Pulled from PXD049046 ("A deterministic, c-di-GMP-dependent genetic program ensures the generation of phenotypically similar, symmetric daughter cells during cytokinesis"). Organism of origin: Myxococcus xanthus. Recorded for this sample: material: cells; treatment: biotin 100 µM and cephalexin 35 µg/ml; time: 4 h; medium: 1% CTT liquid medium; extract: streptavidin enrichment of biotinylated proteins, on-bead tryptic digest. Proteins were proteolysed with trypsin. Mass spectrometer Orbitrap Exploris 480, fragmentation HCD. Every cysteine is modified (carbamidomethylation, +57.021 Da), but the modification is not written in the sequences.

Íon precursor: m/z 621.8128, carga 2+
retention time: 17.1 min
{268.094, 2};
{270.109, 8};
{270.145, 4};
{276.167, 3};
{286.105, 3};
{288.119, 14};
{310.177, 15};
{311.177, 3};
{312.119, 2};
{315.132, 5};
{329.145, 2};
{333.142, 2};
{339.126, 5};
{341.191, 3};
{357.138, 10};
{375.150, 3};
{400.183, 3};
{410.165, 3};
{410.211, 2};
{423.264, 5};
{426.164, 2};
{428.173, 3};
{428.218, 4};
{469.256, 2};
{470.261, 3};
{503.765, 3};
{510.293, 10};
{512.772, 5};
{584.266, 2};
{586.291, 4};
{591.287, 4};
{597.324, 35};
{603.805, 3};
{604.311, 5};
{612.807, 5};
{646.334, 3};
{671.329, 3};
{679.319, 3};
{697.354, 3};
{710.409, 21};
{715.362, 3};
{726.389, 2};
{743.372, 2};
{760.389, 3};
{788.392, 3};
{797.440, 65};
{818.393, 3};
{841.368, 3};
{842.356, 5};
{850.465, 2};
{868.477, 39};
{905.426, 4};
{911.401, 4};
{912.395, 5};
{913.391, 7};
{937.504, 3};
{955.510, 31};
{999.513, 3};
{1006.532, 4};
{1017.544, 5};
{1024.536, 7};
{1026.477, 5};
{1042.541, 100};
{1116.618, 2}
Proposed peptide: AESSASISSLYK, confident, 99%
Formula: C53H87N13O21
Theoretical neutral mass: 1241.6139 Da
Precursor mass error: -2.3 ppm
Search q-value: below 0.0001
Protein: DigR (digR, Q1A7N5)
Position in protein: 170-181
Neutral mass: 1241.611 Da
Order not fixed by the main ion series: Y11-K12
What each peak is: y2 at 310.177; y3 at 423.264; y4 at 510.293; y5 at 597.324; y6 at 710.409; y7 at 797.440; y8 at 868.477; y9 at 955.510; y10 at 1042.541; y11++ at 586.291; b3 at 288.119; b4 at 375.150; y8-H2O at 850.465; y9-H2O at 937.504; y9-H2O++ at 469.256; y10-H2O at 1024.536; y10-H2O++ at 512.772; b3-H2O at 270.109; b4-H2O at 357.138; b5-H2O at 428.173; parent-H2O++ at 612.807; int. SSAS at 333.142